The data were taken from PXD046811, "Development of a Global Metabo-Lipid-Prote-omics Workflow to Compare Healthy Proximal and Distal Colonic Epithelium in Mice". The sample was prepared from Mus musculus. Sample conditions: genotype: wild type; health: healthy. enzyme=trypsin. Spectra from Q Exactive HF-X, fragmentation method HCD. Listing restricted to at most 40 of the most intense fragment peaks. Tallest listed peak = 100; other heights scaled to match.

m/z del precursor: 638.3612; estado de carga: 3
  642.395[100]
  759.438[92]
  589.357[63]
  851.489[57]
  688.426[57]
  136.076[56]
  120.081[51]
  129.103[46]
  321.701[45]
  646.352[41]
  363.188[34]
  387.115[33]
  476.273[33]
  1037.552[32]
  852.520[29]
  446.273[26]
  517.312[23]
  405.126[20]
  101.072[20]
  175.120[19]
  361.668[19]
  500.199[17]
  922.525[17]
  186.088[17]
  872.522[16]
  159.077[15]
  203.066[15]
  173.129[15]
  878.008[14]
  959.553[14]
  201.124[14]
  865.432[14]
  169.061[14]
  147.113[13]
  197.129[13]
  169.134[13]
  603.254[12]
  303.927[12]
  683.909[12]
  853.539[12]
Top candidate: GTSSTILSAKDPLPVIASR (confidence 0.90)
PTMs: none; Formula: C83H145N23O28; Precursor mass error: -0.6 ppm; Intensity explained: 20%; Bond coverage: 5 of 18; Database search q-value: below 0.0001; Protein match: Large ribosomal subunit protein mL37 (Mrpl37, Q921S7); Measured neutral mass: 1912.062 Da; Stretches of unproven order: G1-T2, S3-I6, L7-L13, P14-V15, I16-S18
Annotation:
642.40: y6
321.70: y6(2+)
446.27: y4
175.12: y1
159.08: b2
878.01: y17(2+)
683.91: y13(2+)
Likely co-fragmented peptide: GQKC(+57.02)EFQDAYVLLSEK, 3+, precursor 638.98. Ions: y1 147.11, b2 186.09, y3 363.19, y4 476.27, y5 589.36, b5 603.25, y6 688.43, y7 851.49, y8 922.53, y9 1037.55